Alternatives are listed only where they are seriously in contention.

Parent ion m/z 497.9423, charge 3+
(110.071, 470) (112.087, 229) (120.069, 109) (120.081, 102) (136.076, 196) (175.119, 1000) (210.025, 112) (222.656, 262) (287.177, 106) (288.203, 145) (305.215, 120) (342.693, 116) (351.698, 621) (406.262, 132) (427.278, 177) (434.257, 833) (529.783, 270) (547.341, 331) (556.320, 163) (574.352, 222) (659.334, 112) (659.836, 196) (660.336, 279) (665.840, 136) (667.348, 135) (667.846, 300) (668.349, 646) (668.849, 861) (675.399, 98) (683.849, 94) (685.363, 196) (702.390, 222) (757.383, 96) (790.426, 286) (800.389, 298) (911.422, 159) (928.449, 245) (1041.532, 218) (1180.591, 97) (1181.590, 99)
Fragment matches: y1 +R = 175.12, y3++ +LR = 222.66, y4++ +E = 287.18, y5 +E = 702.39, y5++ = 351.70, y8++ +IQD = 529.78, b1 +[TMTpro]-E = 434.26, b2 +I = 547.34, b3 +Q = 675.40, b4 +D = 790.43, y3-NH3 = 427.28, y4-NH3 = 556.32, y5-NH3 = 685.36, y5-H2O++ = 342.69, y6-NH3 = 800.39, y7-NH3 = 928.45, y8-NH3 = 1041.53, a1 = 406.26, immonium R-NH3 = 112.09, tag ion = 305.22
Matches:
  [TMTpro]-EIQDEELRR - 99%
Modifications: a TMTpro tag on the N-terminus
Monoisotopic mass: 1490.8014 Da
Precursor mass error: +2.5 ppm
Explained intensity: 56%
Bond coverage: 7 of 8
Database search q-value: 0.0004
Order not shown by the fragments: L7-R8

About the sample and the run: The study covers Acyrthosiphon pisum and Mus musculus. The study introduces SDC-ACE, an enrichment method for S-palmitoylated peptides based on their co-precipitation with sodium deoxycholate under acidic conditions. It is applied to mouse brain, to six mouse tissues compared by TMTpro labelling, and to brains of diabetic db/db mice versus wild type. Sample details: material: tissue membrane protein fraction (pooled TMT mix of six tissues); tmt channels: kidney, heart, brain, liver, brown adipose tissue, white adipose tissue (2 replicates each), tissue mixture; extract: SDC-ACE enriched de-palmitoylated peptides; method: TMTpro labelling, high pH RP fractionation, Orbitrap Exploris 480, HCD; fraction: high pH fraction 04. Proteins were subjected to digestion with trypsin. Fragmentation technique: HCD.